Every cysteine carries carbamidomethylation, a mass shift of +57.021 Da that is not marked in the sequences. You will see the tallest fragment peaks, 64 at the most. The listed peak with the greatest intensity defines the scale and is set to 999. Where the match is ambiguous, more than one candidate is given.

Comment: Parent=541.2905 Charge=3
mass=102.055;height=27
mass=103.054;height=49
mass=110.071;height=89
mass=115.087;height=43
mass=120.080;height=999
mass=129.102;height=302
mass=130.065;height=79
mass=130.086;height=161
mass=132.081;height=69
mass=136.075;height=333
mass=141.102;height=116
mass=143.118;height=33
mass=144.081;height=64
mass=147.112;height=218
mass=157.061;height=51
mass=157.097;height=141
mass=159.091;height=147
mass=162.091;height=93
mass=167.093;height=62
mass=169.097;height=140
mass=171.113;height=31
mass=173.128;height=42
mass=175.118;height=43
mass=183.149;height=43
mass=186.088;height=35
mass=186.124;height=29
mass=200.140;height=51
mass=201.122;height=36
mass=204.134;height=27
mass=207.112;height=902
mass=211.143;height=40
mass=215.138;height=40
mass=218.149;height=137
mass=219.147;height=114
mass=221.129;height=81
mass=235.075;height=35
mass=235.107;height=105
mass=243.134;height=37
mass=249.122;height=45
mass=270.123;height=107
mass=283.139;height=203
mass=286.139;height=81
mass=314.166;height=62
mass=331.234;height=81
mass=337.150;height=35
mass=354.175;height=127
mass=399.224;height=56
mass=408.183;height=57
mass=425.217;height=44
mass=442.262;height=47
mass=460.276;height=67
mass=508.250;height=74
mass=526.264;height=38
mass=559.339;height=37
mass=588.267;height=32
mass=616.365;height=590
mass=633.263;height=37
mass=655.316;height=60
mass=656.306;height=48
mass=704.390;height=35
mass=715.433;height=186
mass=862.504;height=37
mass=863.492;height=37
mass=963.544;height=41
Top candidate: SFPANAATFVGVE(me)VAK [0.60]
Neutral mass: 1620.850 Da
Peaks accounted for:
120.08  imm F
207.11  a_2
616.37  y_6
129.10  y_1-H2O
147.11  y_1
283.14  PAN internal
715.43  y_7
130.09  y_1-NH3
157.10  VG internal
169.10  PA internal
218.15  y_2
354.18  PANA internal
141.10  PA-CO internal
235.11  b_2
221.13  TF-CO internal
460.28  y_4
399.22  VGVE(me) internal
200.14  y_2-H2O
442.26  y_4-H2O
249.12  TF internal
963.54  y_9
215.14  VE(me)-CO internal
243.13  VE(me) internal
862.50  y_8
559.34  y_5
201.12  y_2-NH3
186.09  AN internal
143.12  VA-CO internal
588.27  b_6
171.11  VA internal

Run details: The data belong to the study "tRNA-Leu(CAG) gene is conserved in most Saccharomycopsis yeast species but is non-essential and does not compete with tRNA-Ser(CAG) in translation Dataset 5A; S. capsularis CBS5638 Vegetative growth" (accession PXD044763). Material from Saccharomycopsis capsularis was analysed. Conditions of this sample: strain: CBS5638; material: cells; time: 3 days (vegetative growth); medium: YPD agar. Digested with trypsin. Mass spectrometer used: Q Exactive. Peaks come from MaxQuant's processed lists, in which most multiply charged fragments are given as 1+.